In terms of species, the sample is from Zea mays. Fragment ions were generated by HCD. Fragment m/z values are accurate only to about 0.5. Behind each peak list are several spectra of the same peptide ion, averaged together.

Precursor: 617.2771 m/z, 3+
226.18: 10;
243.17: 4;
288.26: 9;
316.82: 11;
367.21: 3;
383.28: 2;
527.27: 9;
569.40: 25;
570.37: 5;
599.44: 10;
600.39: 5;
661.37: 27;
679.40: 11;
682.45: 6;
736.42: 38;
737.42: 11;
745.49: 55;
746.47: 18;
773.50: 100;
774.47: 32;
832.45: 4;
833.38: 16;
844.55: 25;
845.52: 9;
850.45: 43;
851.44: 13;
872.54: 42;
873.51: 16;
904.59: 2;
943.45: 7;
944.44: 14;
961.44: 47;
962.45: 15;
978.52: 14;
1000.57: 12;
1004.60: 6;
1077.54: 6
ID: LRDDC(+57.02)IVQNGEDAC(+57.02)GK - 0.90
PTMs: carbamidomethylation on C5 and carbamidomethylation on C14 | Chemical formula: C72H120N24O29S2 | Calculated mass: 1848.8094 Da | Intensity explained: 77% | Stretches of unproven order: L1-I6, E11-K16
Marked peaks:
367.21: b3-H2O
661.37: y6-H2O
679.40: y6
736.42: y7
737.42: y7 iso1
745.49: a6
773.50: b6
774.47: b6 iso1
832.45: y8-H2O
833.38: y8-NH3
844.55: a7
850.45: y8
851.44: y8 iso1
872.54: b7
873.51: b7 iso1
961.44: y9-NH3
962.45: y9-NH3 iso1
978.52: y9
1000.57: b8
1077.54: y10